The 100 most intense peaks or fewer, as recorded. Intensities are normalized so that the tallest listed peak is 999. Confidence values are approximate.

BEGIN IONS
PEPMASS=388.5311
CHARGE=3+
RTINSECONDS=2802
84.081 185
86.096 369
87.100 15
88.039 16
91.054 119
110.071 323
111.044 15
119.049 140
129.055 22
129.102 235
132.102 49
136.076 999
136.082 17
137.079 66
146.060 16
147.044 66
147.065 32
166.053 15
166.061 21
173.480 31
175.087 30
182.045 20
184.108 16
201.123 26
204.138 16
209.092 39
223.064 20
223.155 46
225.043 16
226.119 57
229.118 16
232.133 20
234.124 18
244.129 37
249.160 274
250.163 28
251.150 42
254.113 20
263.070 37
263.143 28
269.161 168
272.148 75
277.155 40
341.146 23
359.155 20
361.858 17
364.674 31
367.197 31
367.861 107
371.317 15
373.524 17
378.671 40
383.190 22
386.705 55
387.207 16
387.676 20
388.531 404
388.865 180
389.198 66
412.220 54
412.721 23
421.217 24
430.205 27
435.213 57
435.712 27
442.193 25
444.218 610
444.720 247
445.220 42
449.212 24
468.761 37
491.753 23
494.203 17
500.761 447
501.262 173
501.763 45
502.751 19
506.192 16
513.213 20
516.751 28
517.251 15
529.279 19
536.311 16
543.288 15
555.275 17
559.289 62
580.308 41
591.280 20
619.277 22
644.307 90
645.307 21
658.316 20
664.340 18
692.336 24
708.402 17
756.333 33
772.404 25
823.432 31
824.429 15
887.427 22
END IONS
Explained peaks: 132.10 is y1 +I; 269.16 is y2 +H; 529.28 is y4 +M[Oxidation]I; 644.31 is y5 +D; 772.40 is y6 +K; 386.71 is y6++; 887.43 is y7 +D; 444.22 is y7++; 500.76 is y8++ +I; 277.16 is b2 +YI; 251.15 is y2-H2O; 580.31 is y5-CH4SO; 708.40 is y6-CH4SO; 823.43 is y7-CH4SO; 412.22 is y7-CH4SO++; 435.21 is y7-H2O++; 468.76 is y8-CH4SO++; 491.75 is y8-H2O++; 249.16 is a2; 367.20 is precursor-CH4SO+++; 388.53 is precursor+++; 201.12 is internal ID-CO; 229.12 is internal ID; 244.13 is internal DK; 263.07 is internal DM[Oxidation]; 359.16 is internal DKD; 506.19 is internal DKDM[Oxidation]; 513.21 is internal DM[Oxidation]IH; 84.08 is imm(K-NH3); 86.10 is imm(L/I); 88.04 is imm(D); 110.07 is imm(H); 136.08 is imm(Y); 87.10 is imm(L/I) isotope; 137.08 is imm(Y) isotope; 250.16 is a2 isotope; 387.21 is y6++ isotope; 388.87 is precursor+++ isotope; 389.20 is precursor+++ 2nd isotope; 412.72 is y7-CH4SO++ isotope; 435.71 is y7-H2O++ isotope; 444.72 is y7++ isotope; 445.22 is y7++ 2nd isotope; 501.26 is y8++ isotope; 501.76 is y8++ 2nd isotope; 645.31 is y5 isotope; 824.43 is y7-CH4SO isotope
Best candidate: YIDKDM[Oxidation]IHI (prob. 0.99)
Modifications: oxidation on M6
Elemental formula: C52H82N12O16S
Precursor error: +1.9 ppm
Share of listed intensity explained: 75%
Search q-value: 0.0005
Taxon: Homo sapiens
Stretches of unproven order: M6-I7

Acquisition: This one is from Homo sapiens. Recorded for this sample: run type: fraction series; strain: SK-N-MC expressing HLA-A*02:01; material: cells; health: Ewing sarcoma; treatment: interferon gamma; dose: 100 IU/mL; time: 24 h; extract: HLA class I peptides (bb7.2 immunoprecipitation); fraction: 2. Sample preparation did not include digestion with a protease. MS instrument: Orbitrap Fusion | fragmentation: HCD.